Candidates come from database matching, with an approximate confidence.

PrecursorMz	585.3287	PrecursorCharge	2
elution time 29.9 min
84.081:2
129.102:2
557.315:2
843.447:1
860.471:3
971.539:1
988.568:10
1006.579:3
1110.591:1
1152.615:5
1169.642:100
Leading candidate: RARYLAEKY
Match confidence: fairly confident
PTMs: none
Error: +6.5 ppm
Share of listed intensity explained: 90%
Cleavages seen: 2 of 8
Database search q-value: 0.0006
From protein: Elongation factor 2 (EEF2, P13639)
Organism: Homo sapiens
Order not fixed by the main ion series: R1-E7
Matched peaks: 84.081 is imm. K-NH3, 843.447 is b7-NH3, 860.471 is b7, 971.539 is b8-NH3, 988.568 is b8, 1169.642 is parent

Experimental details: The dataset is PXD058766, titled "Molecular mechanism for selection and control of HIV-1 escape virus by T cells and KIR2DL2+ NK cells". The study's record names Homo sapiens and Human immunodeficiency virus 1. The sample: strain: CD4.221-C*12:02; material: B lymphoblastoid cells; treatment: HIV-1 NL4-3 PolV472A infection; genotype: virus Pol V472A mutant; time: 3 days post infection; extract: HLA class I peptides (W6/32 immunoprecipitation); fraction: odd fraction pool. Keep in mind that nobody digested this sample with a protease before measuring it. Instrument | Q Exactive HF.